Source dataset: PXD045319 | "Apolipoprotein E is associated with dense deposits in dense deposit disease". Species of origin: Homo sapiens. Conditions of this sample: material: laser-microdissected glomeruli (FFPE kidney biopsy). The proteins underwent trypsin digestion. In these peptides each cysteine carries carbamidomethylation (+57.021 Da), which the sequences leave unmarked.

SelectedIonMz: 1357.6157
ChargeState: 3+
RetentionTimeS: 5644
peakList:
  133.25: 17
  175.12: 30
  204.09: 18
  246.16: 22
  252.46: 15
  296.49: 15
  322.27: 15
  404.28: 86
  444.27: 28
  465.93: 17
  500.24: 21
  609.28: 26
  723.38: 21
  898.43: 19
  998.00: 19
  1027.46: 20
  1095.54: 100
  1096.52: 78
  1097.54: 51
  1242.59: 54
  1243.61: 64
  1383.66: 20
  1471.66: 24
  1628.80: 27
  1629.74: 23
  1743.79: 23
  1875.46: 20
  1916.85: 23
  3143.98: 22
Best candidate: SLGQNPTEAELQDMINEVDADGN[Deamidated]GTIDFPEFLTMMAR - 0.35; or none of these - 0.65
Measured neutral mass: 4069.825 Da
Identified fragments: 175.12 [y1], 246.16 [y2], 500.24 [b5], 609.28 [y5], 898.43 [b9], 1027.46 [b10], 1095.54 [y9], 1242.59 [y10], 1383.66 [b13], 1628.80 [y14], 1743.79 [y15]